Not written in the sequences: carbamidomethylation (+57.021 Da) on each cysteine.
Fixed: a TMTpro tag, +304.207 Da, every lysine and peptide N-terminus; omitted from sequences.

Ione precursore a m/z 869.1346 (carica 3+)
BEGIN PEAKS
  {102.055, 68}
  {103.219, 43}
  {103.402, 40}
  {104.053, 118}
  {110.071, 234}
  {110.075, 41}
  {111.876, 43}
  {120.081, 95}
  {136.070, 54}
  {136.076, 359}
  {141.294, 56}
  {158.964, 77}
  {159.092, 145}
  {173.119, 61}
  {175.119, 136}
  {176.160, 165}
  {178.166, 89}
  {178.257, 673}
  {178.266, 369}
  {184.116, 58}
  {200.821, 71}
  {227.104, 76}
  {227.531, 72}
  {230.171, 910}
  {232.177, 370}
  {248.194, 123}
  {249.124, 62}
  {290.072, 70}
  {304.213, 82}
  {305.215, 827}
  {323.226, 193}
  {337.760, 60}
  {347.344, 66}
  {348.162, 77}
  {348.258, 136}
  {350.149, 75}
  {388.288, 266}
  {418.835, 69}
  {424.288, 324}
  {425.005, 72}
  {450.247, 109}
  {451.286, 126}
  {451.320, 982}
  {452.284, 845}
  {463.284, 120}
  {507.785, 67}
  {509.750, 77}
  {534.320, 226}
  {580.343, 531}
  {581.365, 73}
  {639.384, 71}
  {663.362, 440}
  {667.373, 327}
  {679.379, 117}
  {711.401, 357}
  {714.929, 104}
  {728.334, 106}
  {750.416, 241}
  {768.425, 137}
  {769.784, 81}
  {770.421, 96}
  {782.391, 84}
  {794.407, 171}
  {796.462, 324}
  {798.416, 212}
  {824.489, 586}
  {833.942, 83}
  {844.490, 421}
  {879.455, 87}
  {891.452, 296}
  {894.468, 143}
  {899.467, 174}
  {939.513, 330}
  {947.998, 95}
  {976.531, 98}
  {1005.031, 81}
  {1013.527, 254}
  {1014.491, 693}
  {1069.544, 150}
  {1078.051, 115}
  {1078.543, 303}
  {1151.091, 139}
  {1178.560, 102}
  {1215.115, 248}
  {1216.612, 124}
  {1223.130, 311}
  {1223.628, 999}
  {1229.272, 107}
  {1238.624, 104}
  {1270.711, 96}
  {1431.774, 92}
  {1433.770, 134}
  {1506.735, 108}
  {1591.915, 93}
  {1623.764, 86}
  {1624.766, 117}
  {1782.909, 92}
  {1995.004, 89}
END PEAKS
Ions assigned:
y1: 451.320
y3: 711.401
y4: 824.489
y5: 939.513
y7++: 714.929
y8: 1591.915
y8++: 796.462
b1: 452.284
b2: 580.343
b3: 667.373
b4: 798.416
b5: 899.467
b6: 1014.491
b9++: 833.942
b10++: 891.452
b11++: 947.998
b12++: 1013.527
b13++: 1078.051
y12-NH3++: 1005.031
b13-NH3++: 1069.544
a1: 424.288
a3: 639.384
a4: 770.421
int DYGK: 768.425
Imm-E: 102.055
Imm-M: 104.053
Imm-F: 120.081
Imm-Y: 136.076
tag ion: 305.215
Best hit: FQSMTDYGKDLMEK
Probability: 99%
Chemical formula: C97[13C]21H188N20[15N]6O34S2
Calculated mass: 2604.3749 Da
Mass error: +2.7 ppm
Share of listed intensity explained: 44%
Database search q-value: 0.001
Protein: Apolipoprotein A-II (Apoa2, P09813)
Position in protein: 38-51
Species: Mus musculus
Observed mass: 2604.382 Da

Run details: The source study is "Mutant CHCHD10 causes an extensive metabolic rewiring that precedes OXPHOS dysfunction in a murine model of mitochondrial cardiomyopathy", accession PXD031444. The sample was sourced from Mus musculus. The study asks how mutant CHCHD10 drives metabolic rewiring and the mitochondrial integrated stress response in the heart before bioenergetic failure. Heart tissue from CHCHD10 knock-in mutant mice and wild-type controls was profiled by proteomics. Experimental condition: material: heart. The digestion used trypsin. The instrument in this experiment was Orbitrap Fusion Lumos; ions were fragmented by HCD.